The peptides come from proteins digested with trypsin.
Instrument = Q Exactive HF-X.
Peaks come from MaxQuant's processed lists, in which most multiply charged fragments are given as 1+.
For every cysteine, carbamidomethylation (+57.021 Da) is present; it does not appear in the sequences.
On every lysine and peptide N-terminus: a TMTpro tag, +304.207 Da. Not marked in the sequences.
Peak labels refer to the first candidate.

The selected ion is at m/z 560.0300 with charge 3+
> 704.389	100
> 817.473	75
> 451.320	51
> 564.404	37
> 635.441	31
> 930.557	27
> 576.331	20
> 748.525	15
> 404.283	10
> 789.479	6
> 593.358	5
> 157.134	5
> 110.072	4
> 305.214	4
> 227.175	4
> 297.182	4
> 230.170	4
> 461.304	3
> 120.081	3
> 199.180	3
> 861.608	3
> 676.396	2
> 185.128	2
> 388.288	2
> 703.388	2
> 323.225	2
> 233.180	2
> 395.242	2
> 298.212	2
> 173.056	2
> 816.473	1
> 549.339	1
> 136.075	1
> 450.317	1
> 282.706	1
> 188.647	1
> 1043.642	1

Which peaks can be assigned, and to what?
451.320 (y1), 564.404 (y2), 282.706 (y2++), 635.441 (y3), 748.525 (y4), 861.608 (y5), 404.283 (b1), 461.304 (b2), 576.331 (b3), 704.389 (b4), 817.473 (b5), 930.557 (b6), 1043.642 (b7), 676.396 (a4), 789.479 (a5), 157.134 (int LA-CO), 173.056 (int GD), 185.128 (int LA), 199.180 (int IL-CO), 227.175 (int IL), 298.212 (int LLA), 305.214 (whole tag)

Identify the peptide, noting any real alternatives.
VGDQILLAIK
Match probability: 0.99

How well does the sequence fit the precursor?
The expected m/z is 560.0301, making the error -0.2 ppm.